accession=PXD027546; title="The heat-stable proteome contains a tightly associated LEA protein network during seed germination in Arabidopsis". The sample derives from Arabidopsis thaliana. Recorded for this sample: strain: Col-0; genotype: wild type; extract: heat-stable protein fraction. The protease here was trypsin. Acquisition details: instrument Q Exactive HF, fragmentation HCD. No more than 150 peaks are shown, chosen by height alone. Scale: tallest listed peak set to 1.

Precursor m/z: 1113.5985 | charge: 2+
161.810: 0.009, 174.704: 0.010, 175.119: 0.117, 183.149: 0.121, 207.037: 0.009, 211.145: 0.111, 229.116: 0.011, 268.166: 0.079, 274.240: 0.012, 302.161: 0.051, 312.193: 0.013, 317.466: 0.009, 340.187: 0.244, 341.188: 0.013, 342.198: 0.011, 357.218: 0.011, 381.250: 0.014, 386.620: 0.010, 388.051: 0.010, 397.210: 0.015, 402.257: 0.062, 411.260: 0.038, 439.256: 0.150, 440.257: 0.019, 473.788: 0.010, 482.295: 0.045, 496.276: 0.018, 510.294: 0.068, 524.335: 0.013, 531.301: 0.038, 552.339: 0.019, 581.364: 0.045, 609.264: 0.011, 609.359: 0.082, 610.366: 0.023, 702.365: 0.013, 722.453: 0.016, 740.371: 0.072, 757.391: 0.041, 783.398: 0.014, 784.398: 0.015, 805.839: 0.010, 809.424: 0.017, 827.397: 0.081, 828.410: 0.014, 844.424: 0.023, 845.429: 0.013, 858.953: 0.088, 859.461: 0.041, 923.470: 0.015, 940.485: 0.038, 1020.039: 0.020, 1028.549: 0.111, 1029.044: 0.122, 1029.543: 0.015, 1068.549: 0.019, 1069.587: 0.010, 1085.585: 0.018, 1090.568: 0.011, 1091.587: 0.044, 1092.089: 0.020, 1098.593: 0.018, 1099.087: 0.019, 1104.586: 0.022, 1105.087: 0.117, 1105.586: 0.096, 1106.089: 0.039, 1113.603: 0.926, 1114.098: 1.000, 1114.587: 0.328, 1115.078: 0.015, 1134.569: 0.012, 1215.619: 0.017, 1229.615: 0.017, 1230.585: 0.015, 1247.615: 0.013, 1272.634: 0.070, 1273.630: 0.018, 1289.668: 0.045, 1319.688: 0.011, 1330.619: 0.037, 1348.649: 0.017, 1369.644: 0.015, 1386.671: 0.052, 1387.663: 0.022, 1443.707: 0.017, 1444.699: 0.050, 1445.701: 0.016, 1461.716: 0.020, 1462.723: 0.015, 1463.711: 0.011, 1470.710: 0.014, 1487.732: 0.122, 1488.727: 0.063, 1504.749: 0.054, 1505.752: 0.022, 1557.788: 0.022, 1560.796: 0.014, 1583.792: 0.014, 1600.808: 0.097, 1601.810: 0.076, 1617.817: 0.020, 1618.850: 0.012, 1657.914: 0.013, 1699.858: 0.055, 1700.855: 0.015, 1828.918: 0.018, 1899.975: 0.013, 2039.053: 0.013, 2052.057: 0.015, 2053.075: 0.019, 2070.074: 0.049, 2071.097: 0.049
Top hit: GLPLEVITNGFQISPEEARR
Confidence in the match: confident
Also possible: none
Mods: none
Molecular formula: C98H160N28O31
Theoretical neutral mass: 2225.1804 Da
Precursor mass error: +0.9 ppm
Stretches of unproven order: G1-L2, G10-F11, Q12-I13, P15-E16, A18-R19
Fragment matches: 175.119 y1, 183.149 int LP-CO, 211.145 int LP, 268.166 b3, 340.187 int PLE, 341.188 int PLE iso1, 381.250 b4, 402.257 y3, 439.256 int PLEV, 440.257 int PLEV iso1, 482.295 a5, 510.294 b5, 531.301 y4, 552.339 int PLEVI, 581.364 a6, 609.359 b6, 610.366 b6 iso1, 702.365 y12^2+, 722.453 b7, 740.371 y6-NH3, 757.391 y6, 809.424 y14^2+, 827.397 y7-NH3, 844.424 y7, 845.429 y7 iso1, 858.953 y15^2+, 859.461 y15^2+ iso1, 923.470 y16^2+, 940.485 y8-NH3, 1020.039 y18-NH3^2+, 1028.549 y18^2+, 1029.044 y18^2+ iso1, 1029.543 y18^2+ iso2, 1068.549 y9-NH3, 1085.585 y9, 1104.586 prec-H2O^2+, 1105.087 prec-NH3^2+, 1105.586 prec-NH3^2+ iso1, 1106.089 prec-NH3^2+ iso2, 1113.603 prec^2+, 1114.098 prec^2+ iso1, 1215.619 y10-NH3, 1272.634 y11-NH3, 1273.630 y11-NH3 iso1, 1289.668 y11, 1386.671 y12-NH3, 1387.663 y12-NH3 iso1, 1487.732 y13-NH3, 1488.727 y13-NH3 iso1, 1504.749 y13, 1505.752 y13 iso1, 1600.808 y14-NH3, 1601.810 y14-NH3 iso1, 1617.817 y14, 1699.858 y15-NH3, 1700.855 y15-NH3 iso1, 1828.918 y16-NH3, 2039.053 y18-NH3, 2052.057 b19, 2053.075 b19 iso1